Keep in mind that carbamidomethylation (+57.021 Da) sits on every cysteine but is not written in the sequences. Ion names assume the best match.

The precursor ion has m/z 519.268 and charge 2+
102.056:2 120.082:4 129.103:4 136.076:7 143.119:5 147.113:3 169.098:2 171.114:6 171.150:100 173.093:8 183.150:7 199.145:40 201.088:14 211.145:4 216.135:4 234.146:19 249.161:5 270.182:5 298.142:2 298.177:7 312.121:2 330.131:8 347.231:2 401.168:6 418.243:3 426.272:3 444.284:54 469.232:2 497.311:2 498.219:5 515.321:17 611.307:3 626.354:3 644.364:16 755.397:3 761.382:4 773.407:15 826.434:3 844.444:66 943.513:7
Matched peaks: y3 = 418.24, y6 = 761.38, a2 = 249.16, imm. Y = 136.08
Rank 1: YIDLDKRD
Estimated confidence: toss-up, 55%
Other candidates: other (toss-up, 45%)
Neutral mass: 1036.521 Da

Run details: Sampled organism(s): Candida albicans. Experimental condition: material: isolated mitochondria; extract: FASP trypsin digest. Digestion was done with trypsin. Acquired on LTQ Orbitrap Elite with HCD.